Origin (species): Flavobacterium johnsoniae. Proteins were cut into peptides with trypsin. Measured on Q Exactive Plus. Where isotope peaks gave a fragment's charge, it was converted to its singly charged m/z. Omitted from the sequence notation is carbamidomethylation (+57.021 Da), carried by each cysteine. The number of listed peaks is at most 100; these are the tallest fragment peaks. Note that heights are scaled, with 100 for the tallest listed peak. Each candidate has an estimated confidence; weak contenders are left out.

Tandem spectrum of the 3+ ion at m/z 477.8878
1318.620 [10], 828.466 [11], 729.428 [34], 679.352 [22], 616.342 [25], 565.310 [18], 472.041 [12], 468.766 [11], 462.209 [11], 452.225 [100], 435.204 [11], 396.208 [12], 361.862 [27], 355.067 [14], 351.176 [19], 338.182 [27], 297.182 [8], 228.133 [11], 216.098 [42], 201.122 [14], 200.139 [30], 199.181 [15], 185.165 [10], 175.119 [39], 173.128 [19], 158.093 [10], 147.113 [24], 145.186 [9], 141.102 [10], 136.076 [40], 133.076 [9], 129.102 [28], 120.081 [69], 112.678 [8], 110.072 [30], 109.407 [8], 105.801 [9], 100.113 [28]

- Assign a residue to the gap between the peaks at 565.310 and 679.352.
  The gap comes to 114.042. The residue that fits is asparagine (N), residue mass 114.043.

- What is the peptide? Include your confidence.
  TNFSTSDNINYR - very strong

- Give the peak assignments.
  imm F 120.08 | imm Y 136.08 | y1-NH3 158.09 | y1 175.12 | internal NI-CO 200.14 | b2 216.10 | internal NI 228.13 | y2 338.18 | y3 452.23 | y4 565.31 | y5 679.35

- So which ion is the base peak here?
  m/z 452.225, ion y3, the last 3 residues (NYR), charge 1+.

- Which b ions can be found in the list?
  b2.

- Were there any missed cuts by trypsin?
  No, none.